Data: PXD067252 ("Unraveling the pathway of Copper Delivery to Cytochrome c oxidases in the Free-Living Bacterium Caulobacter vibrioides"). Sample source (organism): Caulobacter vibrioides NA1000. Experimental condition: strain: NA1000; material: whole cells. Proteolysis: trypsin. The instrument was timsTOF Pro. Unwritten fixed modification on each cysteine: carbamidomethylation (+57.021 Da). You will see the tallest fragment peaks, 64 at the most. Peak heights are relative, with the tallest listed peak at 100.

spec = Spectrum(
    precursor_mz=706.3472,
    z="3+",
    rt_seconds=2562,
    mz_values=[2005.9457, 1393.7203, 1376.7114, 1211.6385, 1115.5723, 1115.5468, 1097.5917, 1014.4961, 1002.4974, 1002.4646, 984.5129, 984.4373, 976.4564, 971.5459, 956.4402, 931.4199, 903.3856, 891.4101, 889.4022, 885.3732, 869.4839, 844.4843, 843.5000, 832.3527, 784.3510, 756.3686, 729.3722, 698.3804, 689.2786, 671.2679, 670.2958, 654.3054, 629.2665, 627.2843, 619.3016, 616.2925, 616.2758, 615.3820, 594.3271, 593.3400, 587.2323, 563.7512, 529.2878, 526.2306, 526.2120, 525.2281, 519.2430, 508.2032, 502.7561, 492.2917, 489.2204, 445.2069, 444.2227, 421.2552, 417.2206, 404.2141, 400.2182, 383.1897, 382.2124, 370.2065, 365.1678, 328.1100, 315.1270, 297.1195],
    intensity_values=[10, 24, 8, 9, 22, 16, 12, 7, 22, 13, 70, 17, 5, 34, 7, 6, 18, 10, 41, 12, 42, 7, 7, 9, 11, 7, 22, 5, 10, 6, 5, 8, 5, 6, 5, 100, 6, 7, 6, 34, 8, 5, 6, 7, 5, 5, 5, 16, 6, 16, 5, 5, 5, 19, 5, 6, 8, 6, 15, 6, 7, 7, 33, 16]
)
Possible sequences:
1) AEMLNSADAVILCLPDDAAK, 0.99
Mods: only the fixed ones
Formula: C89H149N23O32S2
Mass error: +0.8 ppm
Bonds covered: 10 of 19
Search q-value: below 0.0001
Taxon: Caulobacter vibrioides
Marked peaks: 404.2141 is y4, 519.2430 is y5, 616.2925 is y6, 729.3722 is y7, 889.4022 is y8, 1002.4974 is y9, 1115.5723 is y10, 445.2069 is b4, 832.3527 is b8, 903.3856 is b9, 1002.4646 is b10, 1115.5468 is b11, 1014.4961 is y19-H2O^2, 629.2665 is b6-NH3, 885.3732 is b9-H2O, 984.4373 is b10-H2O